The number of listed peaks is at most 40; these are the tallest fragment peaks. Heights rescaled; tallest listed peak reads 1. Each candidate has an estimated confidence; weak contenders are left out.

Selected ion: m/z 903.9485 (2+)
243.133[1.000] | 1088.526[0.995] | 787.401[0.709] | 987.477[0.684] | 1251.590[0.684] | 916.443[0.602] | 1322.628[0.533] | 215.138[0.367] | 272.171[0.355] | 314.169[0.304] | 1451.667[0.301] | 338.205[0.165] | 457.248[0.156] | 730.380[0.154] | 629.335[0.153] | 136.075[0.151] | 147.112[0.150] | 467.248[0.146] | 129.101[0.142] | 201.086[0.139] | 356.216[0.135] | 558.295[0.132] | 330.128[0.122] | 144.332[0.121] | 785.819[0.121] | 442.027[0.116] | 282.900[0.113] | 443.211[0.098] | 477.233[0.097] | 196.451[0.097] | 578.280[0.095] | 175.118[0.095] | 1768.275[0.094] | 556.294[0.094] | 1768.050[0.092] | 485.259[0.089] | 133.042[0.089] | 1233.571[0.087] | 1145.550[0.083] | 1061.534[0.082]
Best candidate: ELLEAYTAEGTATGQPR (confidence 0.99)
PTMs: none; Elemental formula: C77H123N21O29; Calculated mass: 1805.8796 Da; Explained intensity: 84%; Backbone bonds with an ion: 14 of 16; From protein: chitinase (LOC115585718, A0A671UV04); Order not fixed by the main ion series: E1-L2, G14-Q15
Interpreted peaks: 136.075: Imm-Y; 175.118: y1; 201.086: int. EA; 215.138: a2; 243.133: b2; 272.171: y2; 314.169: int. LEA; 338.205: b3-H2O; 356.216: b3; 457.248: y4; 467.248: b4-H2O; 477.233: int. LEAY; 485.259: b4; 556.294: b5; 558.295: y5; 629.335: y6; 730.380: y7; 787.401: y8; 916.443: y9; 987.477: y10; 1088.526: y11; 1233.571: y12-H2O; 1251.590: y12; 1322.628: y13; 1451.667: y14

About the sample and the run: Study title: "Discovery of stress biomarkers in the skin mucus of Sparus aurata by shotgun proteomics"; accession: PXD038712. The sample material stems from Sparus aurata. The sample: material: skin mucus; treatment: hypoxia. Protein digestion was performed with trypsin. MS used: Q Exactive.